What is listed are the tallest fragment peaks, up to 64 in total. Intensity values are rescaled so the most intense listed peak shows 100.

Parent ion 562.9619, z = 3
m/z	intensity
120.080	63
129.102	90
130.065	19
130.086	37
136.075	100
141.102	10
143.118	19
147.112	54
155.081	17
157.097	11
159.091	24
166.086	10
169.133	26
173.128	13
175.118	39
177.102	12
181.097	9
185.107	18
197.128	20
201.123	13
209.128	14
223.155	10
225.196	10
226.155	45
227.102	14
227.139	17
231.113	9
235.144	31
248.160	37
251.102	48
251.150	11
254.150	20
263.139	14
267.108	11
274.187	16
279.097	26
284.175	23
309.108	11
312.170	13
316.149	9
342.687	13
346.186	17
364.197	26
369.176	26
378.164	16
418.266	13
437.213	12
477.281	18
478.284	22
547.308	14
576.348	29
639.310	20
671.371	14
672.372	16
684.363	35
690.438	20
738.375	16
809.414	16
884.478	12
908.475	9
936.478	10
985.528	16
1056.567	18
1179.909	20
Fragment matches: y1+ 147.11, y2+ 248.16, y4+ 418.27, y5+ 547.31, y6+ 684.36, y6++ 342.69, y8+ 884.48, y9+ 985.53, y10+ 1056.57, b2+ 254.15, b3+ 369.18, y1-H2O+ 129.10, y1-NH3+ 130.09, y4-NH3++ 201.12, a2+ 226.16, DYV internal 378.16, HEAV internal 437.21, immonium Y 136.08
Shortlist:
1) (+26)-NLDYVATSIHEAVTK	85%
2) another sequence or form	15%
Modified residues: an acetaldehyde adduct on the N-terminus; Cleavages seen: 10 of 14; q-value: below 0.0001; Neutral mass: 1685.864 Da

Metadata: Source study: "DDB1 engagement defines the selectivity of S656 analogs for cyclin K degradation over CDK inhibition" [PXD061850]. Organism: Homo sapiens. Recorded for this sample: strain: OCI-AML5; material: cells. The protein sample was treated with trypsin for digestion. Mass spectrometer: Q Exactive HF. Fragmentation method: HCD.